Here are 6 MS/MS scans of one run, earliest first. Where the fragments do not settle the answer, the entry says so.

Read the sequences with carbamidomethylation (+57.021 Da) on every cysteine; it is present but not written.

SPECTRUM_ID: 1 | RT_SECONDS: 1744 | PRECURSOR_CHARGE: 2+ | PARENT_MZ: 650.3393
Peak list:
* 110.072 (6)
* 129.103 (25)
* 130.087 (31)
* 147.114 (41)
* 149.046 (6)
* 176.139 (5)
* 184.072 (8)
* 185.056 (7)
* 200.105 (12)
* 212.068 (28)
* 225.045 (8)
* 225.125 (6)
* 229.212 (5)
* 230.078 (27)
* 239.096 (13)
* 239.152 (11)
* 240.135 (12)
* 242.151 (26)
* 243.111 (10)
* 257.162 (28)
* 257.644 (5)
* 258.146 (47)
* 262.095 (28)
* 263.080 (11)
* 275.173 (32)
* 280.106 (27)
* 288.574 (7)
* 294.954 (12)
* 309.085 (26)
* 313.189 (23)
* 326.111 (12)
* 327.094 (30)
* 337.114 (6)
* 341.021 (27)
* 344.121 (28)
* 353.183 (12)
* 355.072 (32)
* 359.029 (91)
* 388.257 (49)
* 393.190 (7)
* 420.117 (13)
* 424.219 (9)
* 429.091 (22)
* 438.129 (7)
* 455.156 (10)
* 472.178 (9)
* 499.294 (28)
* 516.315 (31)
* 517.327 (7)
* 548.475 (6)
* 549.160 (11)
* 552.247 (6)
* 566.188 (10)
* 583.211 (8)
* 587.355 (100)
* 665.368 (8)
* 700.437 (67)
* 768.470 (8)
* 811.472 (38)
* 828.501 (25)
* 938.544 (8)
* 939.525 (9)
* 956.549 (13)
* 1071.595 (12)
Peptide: N[Deamidated]NNQQLAQLQK
Estimated probability: 40%
Also possible: NN[Deamidated]NQQLAQLQK [40%]; NNN[Deamidated]QQLAQLQK [20%]
Taxon: Homo sapiens
Fragment ions (first sequence):
129.103	y1-H2O
130.087	y1-NH3
147.114	y1
200.105	internal-AQ
212.068	b2-H2O
230.078	b2
242.151	internal-QL
243.111	internal-NQ
257.162	y2-H2O
258.146	y2-NH3
275.173	y2
313.189	internal-QLA
326.111	b3-H2O
327.094	b3-NH3
344.121	b3
388.257	y3
455.156	b4-NH3
472.178	b4
499.294	y4-NH3
516.315	y4
583.211	b5-NH3
587.355	y5
700.437	y6
811.472	y7-NH3
828.501	y7
939.525	y8-NH3
956.549	y8

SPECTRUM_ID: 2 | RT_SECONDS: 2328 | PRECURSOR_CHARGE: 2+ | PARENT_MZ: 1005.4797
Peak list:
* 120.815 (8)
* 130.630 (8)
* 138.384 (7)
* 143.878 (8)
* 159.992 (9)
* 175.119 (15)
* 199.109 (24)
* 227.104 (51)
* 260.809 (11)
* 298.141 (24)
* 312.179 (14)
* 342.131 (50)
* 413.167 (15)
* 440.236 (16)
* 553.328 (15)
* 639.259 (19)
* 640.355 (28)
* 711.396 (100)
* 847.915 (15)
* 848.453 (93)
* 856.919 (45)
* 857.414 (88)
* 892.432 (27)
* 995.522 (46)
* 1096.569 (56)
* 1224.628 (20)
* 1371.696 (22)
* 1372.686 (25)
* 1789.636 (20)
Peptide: PEAPEDFQTFHASLQHR
Estimated probability: 99%
Also possible: n/a
Chemical formula: C89H128N26O28
Backbone bonds with an ion: 13 of 16
Taxon: Homo sapiens
Fragment ions:
175.119	y1
199.109	a2
227.104	b2
298.141	b3
312.179	y2
342.131	internal-PED
413.167	internal-APED
440.236	y3
553.328	y4
639.259	b6
640.355	y5
711.396	y6
847.915	y14-H2O++
848.453	y7
856.919	y14++
857.414	y14++ isotope
892.432	y15++
995.522	y8
1096.569	y9
1224.628	y10
1371.696	y11

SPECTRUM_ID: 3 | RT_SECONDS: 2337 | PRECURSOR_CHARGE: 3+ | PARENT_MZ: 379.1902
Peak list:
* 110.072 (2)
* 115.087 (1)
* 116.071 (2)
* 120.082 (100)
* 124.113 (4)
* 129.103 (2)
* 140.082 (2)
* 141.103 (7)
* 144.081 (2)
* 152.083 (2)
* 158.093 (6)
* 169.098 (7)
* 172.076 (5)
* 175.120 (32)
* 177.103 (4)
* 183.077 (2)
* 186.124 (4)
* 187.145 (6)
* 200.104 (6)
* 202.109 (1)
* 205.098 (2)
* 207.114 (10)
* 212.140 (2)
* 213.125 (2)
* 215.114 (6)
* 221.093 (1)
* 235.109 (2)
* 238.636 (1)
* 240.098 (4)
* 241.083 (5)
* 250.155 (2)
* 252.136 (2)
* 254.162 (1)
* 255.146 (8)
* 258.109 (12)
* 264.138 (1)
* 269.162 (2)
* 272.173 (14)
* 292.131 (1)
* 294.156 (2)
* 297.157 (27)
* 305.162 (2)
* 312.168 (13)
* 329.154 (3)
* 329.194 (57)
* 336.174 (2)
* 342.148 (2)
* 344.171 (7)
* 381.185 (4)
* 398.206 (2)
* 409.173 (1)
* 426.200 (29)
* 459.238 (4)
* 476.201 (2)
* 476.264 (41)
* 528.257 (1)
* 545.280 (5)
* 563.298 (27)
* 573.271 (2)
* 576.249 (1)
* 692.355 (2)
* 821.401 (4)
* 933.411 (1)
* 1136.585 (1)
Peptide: PAQEFSFGPR
Estimated probability: 99%
Also possible: n/a
Chemical formula: C52H74N14O15
Backbone bonds with an ion: 8 of 9
Taxon: Homo sapiens
Fragment ions:
120.082	immonium F
141.103	a2
158.093	y1-NH3
169.098	b2
175.120	y1
177.103	internal-FG-CO
200.104	internal-AQ
205.098	internal-FG
207.114	internal-FS-CO
235.109	internal-FS
238.636	y4++
240.098	internal-QE-H2O
254.162	y2-H2O
255.146	y2-NH3
258.109	internal-QE
269.162	a3
272.173	y2
292.131	internal-SFG
297.157	b3
312.168	y3-NH3
329.194	y3
398.206	a4
409.173	b4-NH3
426.200	b4
459.238	y4-NH3
476.264	y4
545.280	y5-H2O
563.298	y5
573.271	b5
692.355	y6-H2O
821.401	y7-H2O

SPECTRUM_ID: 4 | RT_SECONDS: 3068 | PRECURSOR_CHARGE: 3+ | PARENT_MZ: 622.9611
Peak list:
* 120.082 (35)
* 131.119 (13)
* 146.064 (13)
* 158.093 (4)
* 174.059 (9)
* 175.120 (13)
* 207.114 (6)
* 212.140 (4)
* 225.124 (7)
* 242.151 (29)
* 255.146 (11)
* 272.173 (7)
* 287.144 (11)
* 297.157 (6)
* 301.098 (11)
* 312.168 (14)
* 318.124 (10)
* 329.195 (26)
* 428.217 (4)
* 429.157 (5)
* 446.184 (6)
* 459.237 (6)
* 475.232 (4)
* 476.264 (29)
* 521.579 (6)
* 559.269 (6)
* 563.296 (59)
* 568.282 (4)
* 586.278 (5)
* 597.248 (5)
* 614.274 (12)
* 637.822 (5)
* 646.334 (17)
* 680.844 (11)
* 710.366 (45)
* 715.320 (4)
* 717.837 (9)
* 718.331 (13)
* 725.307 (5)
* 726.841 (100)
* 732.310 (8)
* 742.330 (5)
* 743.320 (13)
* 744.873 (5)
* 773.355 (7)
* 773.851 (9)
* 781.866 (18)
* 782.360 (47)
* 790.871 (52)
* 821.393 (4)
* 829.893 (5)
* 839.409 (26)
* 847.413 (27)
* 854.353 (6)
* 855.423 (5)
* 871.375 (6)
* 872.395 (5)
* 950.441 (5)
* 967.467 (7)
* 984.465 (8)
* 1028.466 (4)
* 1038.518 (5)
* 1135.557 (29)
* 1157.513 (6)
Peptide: [Carbamyl]-MLQCRPAQEFSFGPR
Estimated probability: 90%
Also possible: n/a
Chemical formula: C80H123N25O23S2
Backbone bonds with an ion: 10 of 14
Taxon: Homo sapiens
Fragment ions:
120.082	immonium F
158.093	y1-NH3
175.120	y1
242.151	internal-LQ
255.146	y2-NH3
272.173	y2
297.157	internal-PAQ
312.168	y3-NH3
329.195	y3
459.237	y4-NH3
475.232	y8-H2O++
476.264	y4
563.296	y5
568.282	y10++
637.822	y11-NH3++
646.334	y11++
710.366	y6
717.837	y12-NH3++
781.866	y13-NH3++
821.393	y7-H2O
839.409	y7
950.441	y8-NH3
967.467	y8
1135.557	y10

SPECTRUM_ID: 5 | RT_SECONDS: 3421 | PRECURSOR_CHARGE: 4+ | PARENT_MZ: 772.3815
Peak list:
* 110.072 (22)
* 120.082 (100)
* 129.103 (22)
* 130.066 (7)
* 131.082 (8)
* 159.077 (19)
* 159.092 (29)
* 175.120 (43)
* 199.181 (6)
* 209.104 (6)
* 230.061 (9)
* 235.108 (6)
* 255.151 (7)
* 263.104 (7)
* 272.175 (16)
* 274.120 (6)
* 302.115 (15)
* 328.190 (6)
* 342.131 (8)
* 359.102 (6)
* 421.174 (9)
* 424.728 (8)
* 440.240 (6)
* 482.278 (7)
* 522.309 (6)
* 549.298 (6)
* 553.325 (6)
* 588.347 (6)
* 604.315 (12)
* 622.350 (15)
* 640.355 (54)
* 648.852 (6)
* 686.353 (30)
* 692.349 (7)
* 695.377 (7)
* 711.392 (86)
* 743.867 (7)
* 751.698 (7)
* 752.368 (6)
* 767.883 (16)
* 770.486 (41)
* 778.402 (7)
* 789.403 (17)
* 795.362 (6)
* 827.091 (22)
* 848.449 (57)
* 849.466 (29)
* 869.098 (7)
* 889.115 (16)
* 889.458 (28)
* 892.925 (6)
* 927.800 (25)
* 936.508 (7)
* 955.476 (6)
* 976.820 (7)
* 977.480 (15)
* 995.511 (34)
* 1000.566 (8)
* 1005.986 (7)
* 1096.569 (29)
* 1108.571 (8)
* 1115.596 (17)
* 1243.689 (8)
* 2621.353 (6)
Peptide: TGFDWLLSRPEAPEDFQTFHASLQHR selected as M+1
Estimated probability: 90%
Also possible: n/a
Chemical formula: C140H201N39O41
Backbone bonds with an ion: 15 of 25
Taxon: Homo sapiens
Fragment ions:
110.072	immonium H
120.082	immonium F
131.082	a2
159.077	b2
159.092	immonium W
175.120	y1
209.104	internal-HA
235.108	internal-FD-CO
263.104	internal-FD
274.120	internal-DW-CO
302.115	internal-DW
342.131	internal-PED
421.174	b4
424.728	y7++
440.240	y3
553.325	y4
622.350	y5-H2O
640.355	y5
686.353	y11++
711.392	y6
743.867	y12++
751.698	y19+++
767.883	p-NH3++++
789.403	y20+++
827.091	y21+++
848.449	y7
889.115	y22+++
995.511	y8
1096.569	y9

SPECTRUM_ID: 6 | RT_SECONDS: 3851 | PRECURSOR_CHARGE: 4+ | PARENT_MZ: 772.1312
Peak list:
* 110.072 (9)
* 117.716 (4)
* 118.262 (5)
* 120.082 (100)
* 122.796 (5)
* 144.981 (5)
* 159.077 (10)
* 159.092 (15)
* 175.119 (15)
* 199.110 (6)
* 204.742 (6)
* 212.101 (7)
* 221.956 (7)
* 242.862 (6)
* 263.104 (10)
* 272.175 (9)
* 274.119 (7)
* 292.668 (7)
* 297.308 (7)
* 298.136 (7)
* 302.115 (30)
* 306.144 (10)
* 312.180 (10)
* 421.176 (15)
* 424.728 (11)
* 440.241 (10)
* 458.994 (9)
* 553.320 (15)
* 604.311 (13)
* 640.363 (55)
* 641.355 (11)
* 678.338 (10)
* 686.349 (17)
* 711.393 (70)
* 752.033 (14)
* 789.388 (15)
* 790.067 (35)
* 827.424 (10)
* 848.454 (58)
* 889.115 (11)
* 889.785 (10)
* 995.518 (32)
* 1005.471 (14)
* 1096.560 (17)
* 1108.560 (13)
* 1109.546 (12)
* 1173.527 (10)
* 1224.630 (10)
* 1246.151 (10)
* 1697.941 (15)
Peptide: TGFDWLLSRPEAPEDFQTFHASLQHR
Estimated probability: 99%
Also possible: n/a
Chemical formula: C140H201N39O41
Backbone bonds with an ion: 16 of 25
Taxon: Homo sapiens
Fragment ions:
110.072	immonium H
120.082	immonium F
159.077	b2
159.092	immonium W
175.119	y1
263.104	internal-FD
274.119	internal-DW-CO
302.115	internal-DW
306.144	b3
312.180	y2
421.176	b4
424.728	y7++
440.241	y3
553.320	y4
604.311	y10-NH3++
640.363	y5
678.338	b12-H2O++
686.349	y11++
711.393	y6
789.388	y20+++
848.454	y7
889.115	y22+++
995.518	y8
1005.471	y17++
1096.560	y9
1224.630	y10

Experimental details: The sample derives from Homo sapiens. Protein cleavage by trypsin. The spectra were recorded with HCD fragmentation.